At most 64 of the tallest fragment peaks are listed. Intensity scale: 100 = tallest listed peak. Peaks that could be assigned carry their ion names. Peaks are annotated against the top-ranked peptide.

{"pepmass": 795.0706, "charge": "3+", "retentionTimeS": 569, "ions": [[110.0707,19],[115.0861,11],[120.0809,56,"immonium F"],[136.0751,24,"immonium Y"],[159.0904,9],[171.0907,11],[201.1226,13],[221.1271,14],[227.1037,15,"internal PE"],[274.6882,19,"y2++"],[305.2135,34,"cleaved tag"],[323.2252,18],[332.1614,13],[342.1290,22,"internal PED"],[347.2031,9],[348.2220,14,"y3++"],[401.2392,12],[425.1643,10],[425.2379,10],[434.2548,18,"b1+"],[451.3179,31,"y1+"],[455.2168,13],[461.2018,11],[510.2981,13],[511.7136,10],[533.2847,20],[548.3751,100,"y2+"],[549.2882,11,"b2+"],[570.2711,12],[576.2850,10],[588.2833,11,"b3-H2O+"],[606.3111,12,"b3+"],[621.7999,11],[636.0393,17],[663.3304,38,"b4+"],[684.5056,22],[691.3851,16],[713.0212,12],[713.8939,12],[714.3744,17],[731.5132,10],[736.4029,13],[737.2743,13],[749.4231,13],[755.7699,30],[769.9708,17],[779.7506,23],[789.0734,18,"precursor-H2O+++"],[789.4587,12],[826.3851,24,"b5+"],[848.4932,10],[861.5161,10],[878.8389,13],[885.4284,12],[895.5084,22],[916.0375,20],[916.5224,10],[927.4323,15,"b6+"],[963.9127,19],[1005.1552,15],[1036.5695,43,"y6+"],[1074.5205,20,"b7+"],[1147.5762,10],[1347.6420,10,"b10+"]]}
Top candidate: (+304.21)-EDGGYTFTATPEDFPK(+304.21)
Estimated confidence: confident, 99%
Modified residues: a TMTpro tag on the N-terminus and a TMTpro tag on K16
Elemental formula: C96[13C]14H161N19[15N]4O35
Mass error: +1.0 ppm
Intensity explained: 46%
Cleavages seen: 11 of 15
Source protein: Transducin beta-like protein 2 (TBL2, Q9Y4P3)
Protein positions: 170-185

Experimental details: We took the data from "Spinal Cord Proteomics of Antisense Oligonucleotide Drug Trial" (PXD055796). The sample was obtained from Homo sapiens. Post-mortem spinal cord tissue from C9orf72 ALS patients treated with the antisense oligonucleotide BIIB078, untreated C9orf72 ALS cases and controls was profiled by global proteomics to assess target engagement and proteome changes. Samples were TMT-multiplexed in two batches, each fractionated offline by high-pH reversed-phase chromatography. Sample conditions: run type: fraction series; material: spinal cord tissue; extract: high-pH reversed-phase peptide fraction; fraction: 58. The protease here was trypsin. Instrument: Orbitrap Astral, HCD.